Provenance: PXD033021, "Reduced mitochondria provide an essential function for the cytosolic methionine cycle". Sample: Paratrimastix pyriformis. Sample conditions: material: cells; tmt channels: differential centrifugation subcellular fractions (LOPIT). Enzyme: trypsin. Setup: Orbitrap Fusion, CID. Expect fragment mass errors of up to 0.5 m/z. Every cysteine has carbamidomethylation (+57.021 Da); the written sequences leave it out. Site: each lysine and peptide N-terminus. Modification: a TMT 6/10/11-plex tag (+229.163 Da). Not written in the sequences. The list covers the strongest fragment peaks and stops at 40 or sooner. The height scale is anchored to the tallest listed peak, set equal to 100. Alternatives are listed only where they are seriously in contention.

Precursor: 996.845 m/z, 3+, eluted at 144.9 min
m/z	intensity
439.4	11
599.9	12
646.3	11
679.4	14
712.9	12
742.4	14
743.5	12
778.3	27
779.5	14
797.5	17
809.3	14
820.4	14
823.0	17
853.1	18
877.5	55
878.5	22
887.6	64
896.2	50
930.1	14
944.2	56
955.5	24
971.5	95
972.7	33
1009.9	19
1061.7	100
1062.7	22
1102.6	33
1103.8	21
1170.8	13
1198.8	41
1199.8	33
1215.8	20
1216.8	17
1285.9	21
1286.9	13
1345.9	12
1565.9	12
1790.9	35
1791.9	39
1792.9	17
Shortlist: {"FGMNVVLAHPEGYELMPEVIETAGR": "probable"}
Modified residues: only the fixed ones
Formula: C131[13C]4H211N32[15N]O39S2
Theoretical neutral mass: 2987.5088 Da
Cleavages seen: 11 of 24
Species: Paratrimastix pyriformis
Neutral mass: 2987.513 Da
Order taken from the database: F1-N4, L7-A8, P10-E11, G12-Y13, P17-V19, I20-R25
Annotated peaks:
b6 2+ 439.4
b9 2+ 599.9
y6 646.3
b4 679.4
b11 2+ 712.9
b5 778.3
b5 isotope 779.5
b13 2+ 823.0
b6 877.5
b6 isotope 878.5
b14 2+ 887.6
y16 2+ 896.2
b15 2+ 944.2
y17-H2O 2+ 955.5
y9 971.5
y9 isotope 972.7
b16 2+ 1009.9
b8 1061.7
b8 isotope 1062.7
y10 1102.6
y10 isotope 1103.8
a9 1170.8
b9 1198.8
b9 isotope 1199.8
y11 1215.8
y11 isotope 1216.8
y16 1790.9
y16 isotope 1791.9